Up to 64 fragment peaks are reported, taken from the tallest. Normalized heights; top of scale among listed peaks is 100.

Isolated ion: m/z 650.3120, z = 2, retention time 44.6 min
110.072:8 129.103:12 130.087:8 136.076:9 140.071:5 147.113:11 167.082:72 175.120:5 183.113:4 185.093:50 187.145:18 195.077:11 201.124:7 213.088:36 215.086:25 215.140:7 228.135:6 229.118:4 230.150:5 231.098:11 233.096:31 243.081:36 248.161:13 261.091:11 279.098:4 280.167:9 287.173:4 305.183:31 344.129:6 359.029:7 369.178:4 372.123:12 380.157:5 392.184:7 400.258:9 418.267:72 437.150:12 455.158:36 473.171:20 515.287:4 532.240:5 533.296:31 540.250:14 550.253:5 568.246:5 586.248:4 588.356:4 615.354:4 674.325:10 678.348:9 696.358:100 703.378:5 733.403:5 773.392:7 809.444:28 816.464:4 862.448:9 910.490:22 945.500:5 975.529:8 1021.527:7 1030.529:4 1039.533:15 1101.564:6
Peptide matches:
#1 EMETIYDLGTK [99%]
Modified residues: none
Monoisotopic mass: 1298.6064 Da
Precursor mass error: +2.3 ppm
Explained intensity: 62%
Source protein: RuvB-like 2 (RUVBL2, Q9Y230)
Taxon: Homo sapiens
Stretches of unproven order: E1-M2
Annotation: {"147.113": "y1 +K", "248.161": "y2 +T", "305.183": "y3 +G", "418.267": "y4 +L", "533.296": "y5 +D", "696.358": "y6 +Y", "809.444": "y7 +I", "910.490": "y8 +T", "1039.533": "y9 +E", "261.091": "b2 +EM", "129.103": "y1-H2O", "130.087": "y1-NH3", "230.150": "y2-H2O", "287.173": "y3-H2O", "400.258": "y4-H2O", "515.287": "y5-H2O", "678.348": "y6-H2O", "1021.527": "y9-H2O", "243.081": "b2-H2O", "372.123": "b3-H2O", "473.171": "b4-H2O", "233.096": "a2", "187.145": "internal TI-CO", "201.124": "internal DL-CO", "213.088": "internal ET-H2O", "215.140": "internal TI", "229.118": "internal DL", "231.098": "internal ET", "279.098": "internal YD", "392.184": "internal IYD", "136.076": "imm. Y"}

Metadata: Biological source: Homo sapiens. Peptide fragmentation: HCD.